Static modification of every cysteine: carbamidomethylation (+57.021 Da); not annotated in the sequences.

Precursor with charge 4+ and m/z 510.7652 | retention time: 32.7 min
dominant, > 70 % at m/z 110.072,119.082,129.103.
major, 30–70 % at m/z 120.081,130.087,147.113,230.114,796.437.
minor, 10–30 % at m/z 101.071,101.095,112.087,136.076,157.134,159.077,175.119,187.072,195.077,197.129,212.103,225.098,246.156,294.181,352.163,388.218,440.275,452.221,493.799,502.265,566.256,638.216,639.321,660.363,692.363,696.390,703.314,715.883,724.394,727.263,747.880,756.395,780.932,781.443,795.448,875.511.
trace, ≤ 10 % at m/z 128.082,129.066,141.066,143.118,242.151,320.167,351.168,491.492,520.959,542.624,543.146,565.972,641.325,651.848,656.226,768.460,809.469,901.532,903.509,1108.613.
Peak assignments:
y1: 147.113
y3: 351.168
y4: 452.221
y5: 566.256
y6: 703.314
y6^2: 352.163
y12^2: 692.363
y13^2: 756.395
y15^3: 565.972
b2: 230.114
y1-18: 129.103
y1-17: 130.087
y4-64: 388.218
y5-64: 502.265
y13-64^2: 724.394
y13-17^2: 747.880
b2-18: 212.103
b6-18: 639.321
b12-18^2: 660.363
immonium Q: 101.071
immonium H: 110.072
immonium R-17: 112.087
Matches: {"TQDALQQRPSVLHNTGM(ox)K": "near certain"}
Modified residues: oxidation on M17 | Calculated mass: 2039.0218 Da | Matched intensity: 45% | Bonds covered: 9 of 17 | Source protein: Nuclear receptor corepressor 2 (NCOR2, Q9Y618) | Position in protein: 1864-1881 | Species: Homo sapiens

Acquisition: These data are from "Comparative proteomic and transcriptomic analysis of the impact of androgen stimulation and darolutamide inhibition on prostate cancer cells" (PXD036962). Organism: Homo sapiens. Recorded for this sample: strain: VCaP; material: prostate cancer cell line. Protein cleavage by trypsin. Data were collected with HCD fragmentation on Q Exactive Plus.